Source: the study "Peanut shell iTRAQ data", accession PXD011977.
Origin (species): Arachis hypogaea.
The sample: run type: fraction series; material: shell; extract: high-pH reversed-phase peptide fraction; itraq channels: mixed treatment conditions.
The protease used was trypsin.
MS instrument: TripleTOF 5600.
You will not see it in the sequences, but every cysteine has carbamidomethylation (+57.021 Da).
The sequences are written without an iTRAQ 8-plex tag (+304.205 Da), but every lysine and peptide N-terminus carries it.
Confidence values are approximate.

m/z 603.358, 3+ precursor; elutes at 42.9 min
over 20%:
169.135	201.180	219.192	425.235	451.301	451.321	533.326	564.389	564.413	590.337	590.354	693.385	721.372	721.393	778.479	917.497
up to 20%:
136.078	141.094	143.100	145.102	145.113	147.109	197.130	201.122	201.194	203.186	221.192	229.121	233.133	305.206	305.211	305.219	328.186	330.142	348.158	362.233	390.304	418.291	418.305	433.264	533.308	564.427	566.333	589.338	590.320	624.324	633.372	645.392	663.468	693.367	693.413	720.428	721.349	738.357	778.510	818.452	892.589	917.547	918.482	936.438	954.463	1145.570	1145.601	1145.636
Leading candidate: IDGMPVIDVIK
Probability: 99%
Elemental formula: C68[13C]14H142N18[15N]2O22S | Explained intensity: 30% | Cleavages seen: 10 of 10 | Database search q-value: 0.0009 | Observed mass: 1807.052 Da | Order not fixed by the main ion series: none
Interpreted peaks: y1 451.321; y2 564.413; y3 663.468; y4 778.510; b1 418.291; b2 533.326; b3 590.337; b4 721.393; b5 818.452; b6 917.497; b8 1145.601; a1 390.304; VID internal 328.186